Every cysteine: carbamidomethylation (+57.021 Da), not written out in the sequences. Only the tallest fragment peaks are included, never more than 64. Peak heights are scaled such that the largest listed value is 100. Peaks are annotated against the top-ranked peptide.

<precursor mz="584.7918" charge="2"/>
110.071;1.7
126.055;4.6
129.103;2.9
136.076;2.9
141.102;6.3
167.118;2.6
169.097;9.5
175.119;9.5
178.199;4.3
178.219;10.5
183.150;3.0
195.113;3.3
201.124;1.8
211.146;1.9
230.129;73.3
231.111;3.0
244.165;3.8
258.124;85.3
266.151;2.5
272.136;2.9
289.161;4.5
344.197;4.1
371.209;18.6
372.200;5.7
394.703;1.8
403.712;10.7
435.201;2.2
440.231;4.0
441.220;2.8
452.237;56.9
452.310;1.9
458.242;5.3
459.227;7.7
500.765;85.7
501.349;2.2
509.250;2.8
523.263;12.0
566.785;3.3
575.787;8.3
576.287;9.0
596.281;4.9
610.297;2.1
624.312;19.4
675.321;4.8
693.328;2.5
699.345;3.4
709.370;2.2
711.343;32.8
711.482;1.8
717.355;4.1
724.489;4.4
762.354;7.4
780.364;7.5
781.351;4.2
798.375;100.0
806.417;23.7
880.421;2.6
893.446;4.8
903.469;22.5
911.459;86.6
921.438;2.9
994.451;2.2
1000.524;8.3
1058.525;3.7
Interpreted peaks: none
Rank 1: none found
Observed mass: 1167.569 Da

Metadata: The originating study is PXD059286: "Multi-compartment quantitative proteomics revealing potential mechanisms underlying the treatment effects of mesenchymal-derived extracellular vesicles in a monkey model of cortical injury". This sample is of Macaca mulatta origin. High Select depletion of abundant plasma proteins, detergent-cocktail extraction, precipitation and on-pellet trypsin digestion (SEPOD); nano-LC on 65 cm CSH C18 column, 180 min gradient, Orbitrap Fusion Lumos DDA, 240k MS1, HCD MS2 in Orbitrap. Proteins were proteolysed with trypsin. The peptide ions were fragmented by HCD; the mass spectrometer was Orbitrap Fusion Lumos.